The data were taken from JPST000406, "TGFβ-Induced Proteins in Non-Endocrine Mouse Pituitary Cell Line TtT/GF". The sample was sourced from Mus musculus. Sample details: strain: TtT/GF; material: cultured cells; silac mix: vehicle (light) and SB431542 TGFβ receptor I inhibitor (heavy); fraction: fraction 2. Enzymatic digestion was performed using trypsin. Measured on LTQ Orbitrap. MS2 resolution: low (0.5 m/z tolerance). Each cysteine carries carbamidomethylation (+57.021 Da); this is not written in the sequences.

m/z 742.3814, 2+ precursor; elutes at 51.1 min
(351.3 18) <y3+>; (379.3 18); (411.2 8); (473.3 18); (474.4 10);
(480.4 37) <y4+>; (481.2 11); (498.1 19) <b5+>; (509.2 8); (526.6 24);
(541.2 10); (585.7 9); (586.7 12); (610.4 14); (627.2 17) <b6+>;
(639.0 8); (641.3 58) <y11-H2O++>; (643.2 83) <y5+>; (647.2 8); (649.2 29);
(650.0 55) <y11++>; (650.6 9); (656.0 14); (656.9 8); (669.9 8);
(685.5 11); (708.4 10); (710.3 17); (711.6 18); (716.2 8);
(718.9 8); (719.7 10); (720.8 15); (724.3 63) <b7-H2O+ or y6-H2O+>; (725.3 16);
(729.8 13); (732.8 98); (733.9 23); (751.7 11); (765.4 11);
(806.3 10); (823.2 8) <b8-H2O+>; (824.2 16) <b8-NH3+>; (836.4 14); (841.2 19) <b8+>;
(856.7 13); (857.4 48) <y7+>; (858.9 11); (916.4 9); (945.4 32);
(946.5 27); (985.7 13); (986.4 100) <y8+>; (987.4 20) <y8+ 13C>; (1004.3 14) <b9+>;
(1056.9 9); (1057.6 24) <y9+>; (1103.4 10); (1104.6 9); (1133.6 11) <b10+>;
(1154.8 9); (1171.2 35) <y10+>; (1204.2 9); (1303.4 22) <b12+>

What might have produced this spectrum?
LAQNAEDVYEAVR[Label:13C(6)] 0.99